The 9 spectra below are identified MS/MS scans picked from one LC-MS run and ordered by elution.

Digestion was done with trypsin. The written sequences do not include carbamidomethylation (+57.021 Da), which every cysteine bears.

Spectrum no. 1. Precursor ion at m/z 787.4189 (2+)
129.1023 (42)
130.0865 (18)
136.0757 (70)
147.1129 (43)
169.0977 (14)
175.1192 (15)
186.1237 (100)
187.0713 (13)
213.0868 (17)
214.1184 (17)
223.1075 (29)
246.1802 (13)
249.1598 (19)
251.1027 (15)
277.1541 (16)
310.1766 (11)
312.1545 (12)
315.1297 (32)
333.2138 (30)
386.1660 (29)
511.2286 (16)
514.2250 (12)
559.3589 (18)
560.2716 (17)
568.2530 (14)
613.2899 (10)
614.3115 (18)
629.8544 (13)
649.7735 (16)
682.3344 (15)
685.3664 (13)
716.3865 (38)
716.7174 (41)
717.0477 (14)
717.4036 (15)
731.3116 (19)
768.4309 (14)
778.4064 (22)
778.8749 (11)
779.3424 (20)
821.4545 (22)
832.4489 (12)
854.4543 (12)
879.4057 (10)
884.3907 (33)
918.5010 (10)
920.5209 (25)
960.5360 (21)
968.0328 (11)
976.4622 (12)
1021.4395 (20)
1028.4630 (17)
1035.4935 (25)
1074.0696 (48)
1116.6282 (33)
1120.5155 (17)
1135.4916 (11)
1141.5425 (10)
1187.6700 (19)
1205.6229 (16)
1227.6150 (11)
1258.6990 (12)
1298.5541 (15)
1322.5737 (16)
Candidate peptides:
1) DAQAAGVKDGDIVSVK via the M+1 peak (99%)
Observed mass: 1572.823 Da (M+1 peak)
Residues the ladder does not order: D1-A2, G10-D11
Peak annotations: y1 147.1129 | y1-H2O 129.1023 | y11 1116.6282 | b3 315.1297 | y3 333.2138 | b4 386.1660 | prec-NH3++ 778.4064 | y9 960.5360 | y12 1187.6700 | y1-NH3 130.0865 | b11 1028.4630 | y7 717.4036 | y14-NH3++ 685.3664 | y2 246.1802 | b2 187.0713 | y13++ 629.8544 | b6 514.2250 | y8 832.4489 | y13 1258.6990 | b7 613.2899 | b12 1141.5425

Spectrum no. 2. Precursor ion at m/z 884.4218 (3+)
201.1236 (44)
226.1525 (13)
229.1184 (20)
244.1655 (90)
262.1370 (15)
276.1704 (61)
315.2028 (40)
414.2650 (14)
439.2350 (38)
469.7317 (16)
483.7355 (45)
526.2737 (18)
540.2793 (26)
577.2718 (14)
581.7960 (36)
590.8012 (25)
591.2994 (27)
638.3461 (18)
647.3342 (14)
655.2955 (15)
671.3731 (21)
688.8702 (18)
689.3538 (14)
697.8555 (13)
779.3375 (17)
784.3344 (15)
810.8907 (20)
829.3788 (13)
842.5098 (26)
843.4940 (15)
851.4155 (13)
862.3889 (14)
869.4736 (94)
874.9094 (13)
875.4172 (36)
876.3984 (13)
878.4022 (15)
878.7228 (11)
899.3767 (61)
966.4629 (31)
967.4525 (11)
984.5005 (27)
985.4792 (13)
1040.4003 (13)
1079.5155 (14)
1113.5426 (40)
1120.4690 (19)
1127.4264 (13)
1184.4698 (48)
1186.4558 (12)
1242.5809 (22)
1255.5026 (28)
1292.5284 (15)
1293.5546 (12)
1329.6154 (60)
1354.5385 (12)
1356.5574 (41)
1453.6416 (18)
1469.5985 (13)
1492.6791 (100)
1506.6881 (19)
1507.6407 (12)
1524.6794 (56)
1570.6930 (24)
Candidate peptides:
1) DLGTGKEQHITITAGSNM[+15.9949]SDSDIDK via the M+2 peak (90%)
Observed mass: 2650.244 Da (M+2 peak)
Residues the ladder does not order: D1-L2, G3-H9, G15-S16, N17-M18, S19-D20, S21-I23, D24-K25
Peak annotations: y11 1184.4698 | b9++ 483.7355 | a2 201.1236 | y13 1356.5574 | b11-H2O++ 581.7960 | b9 966.4629 | y12 1255.5026 | b11++ isotope 591.2994 | b10++ 540.2793 | b11++ 590.8012 | y15 1570.6930 | b2 229.1184 | y11-CH4SO 1120.4690 | y15-CH4SO 1506.6881 | b12-H2O++ 638.3461 | b13-H2O++ 688.8702 | y7 779.3375 | y2 262.1370 | y5 577.2718 | b13-NH3++ 689.3538 | b12++ 647.3342 | y9 1040.4003 | b13++ 697.8555

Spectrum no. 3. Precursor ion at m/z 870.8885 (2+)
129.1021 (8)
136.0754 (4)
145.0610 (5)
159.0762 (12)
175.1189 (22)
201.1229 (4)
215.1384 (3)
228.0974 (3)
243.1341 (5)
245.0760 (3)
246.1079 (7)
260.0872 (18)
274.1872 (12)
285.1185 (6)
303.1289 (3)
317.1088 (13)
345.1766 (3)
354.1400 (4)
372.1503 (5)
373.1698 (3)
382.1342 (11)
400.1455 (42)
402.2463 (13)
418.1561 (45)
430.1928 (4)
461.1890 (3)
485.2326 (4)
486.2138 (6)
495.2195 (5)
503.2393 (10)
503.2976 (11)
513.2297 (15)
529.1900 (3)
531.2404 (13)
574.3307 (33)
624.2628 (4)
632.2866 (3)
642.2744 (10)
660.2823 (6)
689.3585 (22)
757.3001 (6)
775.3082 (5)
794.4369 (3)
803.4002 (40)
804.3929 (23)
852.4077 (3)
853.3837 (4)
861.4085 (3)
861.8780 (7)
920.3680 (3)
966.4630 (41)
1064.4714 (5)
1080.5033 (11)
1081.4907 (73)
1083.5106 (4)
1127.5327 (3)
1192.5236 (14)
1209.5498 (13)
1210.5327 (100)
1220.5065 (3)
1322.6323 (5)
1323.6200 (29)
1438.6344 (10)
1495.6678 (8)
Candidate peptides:
1) TGSGDIEN[+0.9840]YNDATQVR (99%)
Observed mass: 1739.762 Da
Residues the ladder does not order: T1-G2
Peak annotations: y10 1210.5327 | y9 1081.4907 | b5 418.1561 | b5-H2O 400.1455 | y8 966.4630 | y7 803.4002 | y5 574.3307 | y11 1323.6200 | y6 689.3585 | y1 175.1189 | internal SGD 260.0872 | b6-H2O 513.2297 | y10-H2O 1192.5236 | y3 402.2463 | b6 531.2404 | internal GSGD 317.1088 | y2 274.1872 | b2 159.0762 | y4 503.2976 | b7-H2O 642.2744 | y12 1438.6344 | y13 1495.6678 | prec-H2O++ 861.8780 | b3 246.1079 | b7 660.2823 | b4-H2O 285.1185 | b8-H2O 757.3001 | b8 775.3082 | y9-NH3 1064.4714 | internal GS 145.0610 | internal IE 243.1341 | imm(Y) 136.0754 | internal IE-CO 215.1384 | b3-H2O 228.0974 | b9-H2O 920.3680 | b4 303.1289 | a7 632.2866 | internal SGDI 373.1698 | internal EN[+0.9840] 245.0760

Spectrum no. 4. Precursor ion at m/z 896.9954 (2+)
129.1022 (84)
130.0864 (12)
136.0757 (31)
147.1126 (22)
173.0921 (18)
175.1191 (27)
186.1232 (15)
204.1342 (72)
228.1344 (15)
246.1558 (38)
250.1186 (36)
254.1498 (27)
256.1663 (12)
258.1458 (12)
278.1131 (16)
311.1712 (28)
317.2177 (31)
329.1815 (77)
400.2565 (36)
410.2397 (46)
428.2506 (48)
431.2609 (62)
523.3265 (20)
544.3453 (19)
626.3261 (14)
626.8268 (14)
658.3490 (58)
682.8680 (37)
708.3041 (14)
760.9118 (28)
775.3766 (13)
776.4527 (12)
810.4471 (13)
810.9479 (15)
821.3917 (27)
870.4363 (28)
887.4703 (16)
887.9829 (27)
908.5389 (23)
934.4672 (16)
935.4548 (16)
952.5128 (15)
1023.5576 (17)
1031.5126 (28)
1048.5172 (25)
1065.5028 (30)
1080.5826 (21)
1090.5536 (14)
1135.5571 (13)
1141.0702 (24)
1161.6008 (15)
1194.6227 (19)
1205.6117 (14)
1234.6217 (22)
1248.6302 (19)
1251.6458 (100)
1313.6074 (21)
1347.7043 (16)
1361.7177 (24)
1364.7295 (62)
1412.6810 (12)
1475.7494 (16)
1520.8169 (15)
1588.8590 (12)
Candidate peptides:
1) ATVGVIGNGDHNLINIGK via the M+1 peak (99%)
Observed mass: 1791.976 Da (M+1 peak)
Residues the ladder does not order: A1-T2, H11-N12
Peak annotations: y12 1251.6458 | y1-H2O 129.1022 | b4 329.1815 | y2 204.1342 | y13 1364.7295 | y4 431.2609 | b5 428.2506 | b5-H2O 410.2397 | y13++ 682.8680 | a5 400.2565 | y3 317.2177 | y15++ 760.9118 | b4-H2O 311.1712 | prec-NH3++ 887.9829 | b3-H2O 254.1498 | b14 1361.7177 | y8 908.5389 | y12-NH3 1234.6217 | y1 147.1126 | y10 1080.5826 | b6-H2O 523.3265 | y11 1194.6227 | y5 544.3453 | b13 1248.6302 | b2 173.0921 | y9 1023.5576 | y13-NH3 1347.7043 | b15 1475.7494 | y15 1520.8169 | internal NL 228.1344 | y16++ isotope 810.9479 | y2-H2O 186.1232 | y12++ isotope 626.8268 | y12++ 626.3261 | y16++ 810.4471 | b12 1135.5571 | y1-NH3 130.0864 | internal VGV 256.1663 | internal TVG 258.1458

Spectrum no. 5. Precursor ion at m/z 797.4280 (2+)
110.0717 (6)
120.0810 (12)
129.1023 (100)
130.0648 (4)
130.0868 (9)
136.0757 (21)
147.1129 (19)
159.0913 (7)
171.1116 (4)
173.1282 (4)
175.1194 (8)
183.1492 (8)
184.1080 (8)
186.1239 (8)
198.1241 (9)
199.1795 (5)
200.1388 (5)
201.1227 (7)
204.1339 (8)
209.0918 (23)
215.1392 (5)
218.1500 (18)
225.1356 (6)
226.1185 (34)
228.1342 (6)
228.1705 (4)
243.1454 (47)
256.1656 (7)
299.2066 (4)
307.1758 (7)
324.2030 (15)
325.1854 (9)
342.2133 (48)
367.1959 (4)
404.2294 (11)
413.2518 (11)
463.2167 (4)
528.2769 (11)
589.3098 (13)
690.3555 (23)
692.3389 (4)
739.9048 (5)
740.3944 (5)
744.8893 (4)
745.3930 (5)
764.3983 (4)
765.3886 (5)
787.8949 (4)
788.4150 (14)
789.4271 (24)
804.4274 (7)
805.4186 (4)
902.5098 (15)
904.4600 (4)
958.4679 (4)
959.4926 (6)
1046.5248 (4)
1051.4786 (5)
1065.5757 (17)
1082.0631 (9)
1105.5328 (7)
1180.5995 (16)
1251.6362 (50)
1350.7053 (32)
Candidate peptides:
1) NKVADYIVTGQWAK via the M+1 peak (99%)
Observed mass: 1592.841 Da (M+1 peak)
Residues the ladder does not order: G10-Q11
Peak annotations: y1-H2O 129.1023 | y11 1251.6362 | b3 342.2133 | b2 243.1454 | b2-NH3 226.1185 | y12 1350.7053 | y7 789.4271 | y6 690.3555 | imm(Y) 136.0757 | y1 147.1129 | y2 218.1500 | y9 1065.5757 | y10 1180.5995 | b3-H2O 324.2030 | y8 902.5098 | prec-NH3++ 788.4150 | y5 589.3098 | b5 528.2769 | y3 404.2294 | b4 413.2518 | y1-NH3 130.0868 | b3-NH3 325.1854 | imm(W) 159.0913 | y2-NH3 201.1227 | b7 804.4274 | b2-H2O 225.1356 | y13++ 739.9048 | y2-H2O 200.1388 | internal KV 228.1705 | internal VA 171.1116 | internal KVA 299.2066 | internal ADYI 463.2167

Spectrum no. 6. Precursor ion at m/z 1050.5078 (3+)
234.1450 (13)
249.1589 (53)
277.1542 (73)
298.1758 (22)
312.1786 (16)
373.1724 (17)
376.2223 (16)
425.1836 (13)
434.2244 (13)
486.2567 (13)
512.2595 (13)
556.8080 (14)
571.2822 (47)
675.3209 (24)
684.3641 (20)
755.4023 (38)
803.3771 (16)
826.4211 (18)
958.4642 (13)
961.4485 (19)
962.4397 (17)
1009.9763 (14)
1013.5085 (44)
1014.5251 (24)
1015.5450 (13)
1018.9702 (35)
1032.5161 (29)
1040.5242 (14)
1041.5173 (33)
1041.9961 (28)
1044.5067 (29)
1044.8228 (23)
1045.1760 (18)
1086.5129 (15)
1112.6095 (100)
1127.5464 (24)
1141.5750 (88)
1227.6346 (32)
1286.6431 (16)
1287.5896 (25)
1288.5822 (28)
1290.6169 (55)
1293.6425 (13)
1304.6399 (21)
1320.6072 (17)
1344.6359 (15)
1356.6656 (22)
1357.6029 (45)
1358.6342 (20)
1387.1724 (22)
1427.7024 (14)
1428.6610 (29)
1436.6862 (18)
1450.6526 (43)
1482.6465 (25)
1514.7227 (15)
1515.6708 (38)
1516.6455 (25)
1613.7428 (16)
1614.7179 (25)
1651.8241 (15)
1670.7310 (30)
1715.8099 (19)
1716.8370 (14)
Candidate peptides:
1) IYVSDDGKAHFSISNSAEDPFIAIHAESK via the M+1 peak (99%)
Observed mass: 3148.502 Da (M+1 peak)
Residues the ladder does not order: I1-Y2, S4-H10, S14-N15, F21-I22, A26-E27, S28-K29
Peak annotations: y10 1112.6095 | b2 277.1542 | a2 249.1589 | y5 571.2822 | y7 755.4023 | b19++ 1018.9702 | y11 1227.6346 | prec-NH3+++ 1044.5067 | y21-NH3++ 1127.5464 | y26++ 1387.1724 | y12 1356.6656 | y6 684.3641 | b18++ 961.4485 | y16 1715.8099 | y27++ 1436.6862 | b12 1320.6072 | b3 376.2223 | y14 1514.7227 | b10 1086.5129 | y10++ 556.8080 | y13 1427.7024 | y4 434.2244 | y2 234.1450 | y9 1015.5450 | y18++ 958.4642

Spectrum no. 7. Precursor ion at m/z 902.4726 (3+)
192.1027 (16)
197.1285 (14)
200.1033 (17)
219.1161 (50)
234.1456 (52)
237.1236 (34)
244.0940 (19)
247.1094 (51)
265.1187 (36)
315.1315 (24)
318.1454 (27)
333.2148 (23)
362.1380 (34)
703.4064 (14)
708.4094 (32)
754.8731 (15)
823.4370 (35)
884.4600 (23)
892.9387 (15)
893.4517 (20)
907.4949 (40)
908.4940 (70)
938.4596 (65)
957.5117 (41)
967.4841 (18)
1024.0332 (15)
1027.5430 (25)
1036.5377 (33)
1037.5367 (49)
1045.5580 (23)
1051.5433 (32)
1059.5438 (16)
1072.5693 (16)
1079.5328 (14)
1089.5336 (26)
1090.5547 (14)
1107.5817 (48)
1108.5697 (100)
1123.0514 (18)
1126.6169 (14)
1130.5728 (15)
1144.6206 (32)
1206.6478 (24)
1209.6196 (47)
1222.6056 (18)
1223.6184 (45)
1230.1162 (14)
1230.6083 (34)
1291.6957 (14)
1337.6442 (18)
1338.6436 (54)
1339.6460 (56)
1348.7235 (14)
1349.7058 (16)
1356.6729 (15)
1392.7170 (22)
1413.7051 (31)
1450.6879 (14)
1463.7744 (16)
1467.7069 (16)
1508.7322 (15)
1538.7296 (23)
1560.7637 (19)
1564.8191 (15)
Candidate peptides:
1) KILSTNTEGTVFGFTGLDDGTYVLR via the M+1 peak (90%)
Observed mass: 2704.396 Da (M+1 peak)
Residues the ladder does not order: K1-T10, G20-R25
Peak annotations: y10 1108.5697 | y8 938.4596 | y12-NH3 1339.6460 | y11 1209.6196 | y7 823.4370 | b11 1144.6206 | y6 708.4094 | y9 1051.5433 | y13 1413.7051 | b10-H2O 1027.5430 | b10 1045.5580 | y14 1560.7637 | y21-H2O++ 1123.0514 | y12 1356.6729 | b13 1348.7235 | b12 1291.6957 | y10-H2O 1090.5547 | b11-H2O 1126.6169

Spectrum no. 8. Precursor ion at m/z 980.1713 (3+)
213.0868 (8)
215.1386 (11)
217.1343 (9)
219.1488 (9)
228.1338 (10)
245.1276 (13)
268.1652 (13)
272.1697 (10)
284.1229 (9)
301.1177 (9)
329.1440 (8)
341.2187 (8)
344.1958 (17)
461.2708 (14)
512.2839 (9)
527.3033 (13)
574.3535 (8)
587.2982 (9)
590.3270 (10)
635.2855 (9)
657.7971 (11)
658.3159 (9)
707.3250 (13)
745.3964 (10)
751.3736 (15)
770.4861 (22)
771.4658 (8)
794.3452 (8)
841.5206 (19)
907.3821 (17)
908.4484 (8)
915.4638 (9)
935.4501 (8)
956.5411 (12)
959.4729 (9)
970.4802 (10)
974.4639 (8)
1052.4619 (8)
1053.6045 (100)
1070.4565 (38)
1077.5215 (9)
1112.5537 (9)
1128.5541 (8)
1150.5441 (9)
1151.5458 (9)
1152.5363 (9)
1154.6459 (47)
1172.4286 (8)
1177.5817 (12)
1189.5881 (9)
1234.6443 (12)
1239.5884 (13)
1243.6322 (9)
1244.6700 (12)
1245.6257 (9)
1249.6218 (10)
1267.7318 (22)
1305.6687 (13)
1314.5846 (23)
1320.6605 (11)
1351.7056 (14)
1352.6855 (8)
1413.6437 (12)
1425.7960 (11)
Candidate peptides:
1) VFSDWSNAYPFVVSAITPDAPVITNVK via the M+1 peak (99%)
Observed mass: 2937.492 Da (M+1 peak)
Residues the ladder does not order: V1-W5, S6-A8, P10-F11, S14-A15, P21-V22, T24-K27
Peak annotations: y10 1053.6045 | y11 1154.6459 | b9 1070.4565 | b11 1314.5846 | y7 770.4861 | y12 1267.7318 | y8 841.5206 | internal PFV 344.1958 | b8 907.3821 | y4 461.2708 | internal PF 245.1276 | y10++ 527.3033 | internal APV 268.1652 | b12 1413.6437 | y9 956.5411 | y14 1425.7960 | internal IT 215.1386 | internal PF-CO 217.1343 | a2 219.1488 | internal PDA 284.1229 | b5 635.2855 | y5 574.3535 | b9-H2O 1052.4619 | internal PD 213.0868

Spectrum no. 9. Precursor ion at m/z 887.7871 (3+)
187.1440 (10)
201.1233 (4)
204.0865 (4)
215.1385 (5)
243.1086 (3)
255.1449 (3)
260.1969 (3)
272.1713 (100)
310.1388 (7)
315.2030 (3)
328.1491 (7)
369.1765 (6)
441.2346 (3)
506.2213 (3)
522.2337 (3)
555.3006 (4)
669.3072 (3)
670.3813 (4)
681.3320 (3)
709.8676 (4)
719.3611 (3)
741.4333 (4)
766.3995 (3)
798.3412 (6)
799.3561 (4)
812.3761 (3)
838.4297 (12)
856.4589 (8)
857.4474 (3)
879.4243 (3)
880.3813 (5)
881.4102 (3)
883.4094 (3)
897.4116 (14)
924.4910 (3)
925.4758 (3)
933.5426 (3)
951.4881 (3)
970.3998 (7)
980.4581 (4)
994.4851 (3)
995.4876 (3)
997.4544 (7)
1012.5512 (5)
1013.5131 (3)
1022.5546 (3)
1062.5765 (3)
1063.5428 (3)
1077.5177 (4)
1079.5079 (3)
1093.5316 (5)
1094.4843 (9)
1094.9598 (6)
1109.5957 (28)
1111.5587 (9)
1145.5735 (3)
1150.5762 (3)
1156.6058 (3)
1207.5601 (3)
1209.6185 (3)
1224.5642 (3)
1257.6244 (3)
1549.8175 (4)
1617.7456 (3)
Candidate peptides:
1) IRPGEPLAVESAESLINAMFFDPR via the M+2 peak (90%)
2) TIPYFNFEVPTELPGVDAGILDPR via the M+1 peak (10%)
The evidence is split between these peptides.
Observed mass: 2660.339 Da (M+2 peak)
Residues the ladder does not order: I1-V9, S11-L15, F21-D22, P23-R24
Peak annotations (top candidate): y2 272.1713 | y8 997.4544 | b14-H2O++ 709.8676 | b15 1549.8175 | b18++ 924.4910 | y5 681.3320 | y6 812.3761 | b10 1062.5765 | b9 933.5426 | b15-H2O++ 766.3995 | y7 883.4094 | b20++ 1063.5428 | y2-NH3 255.1449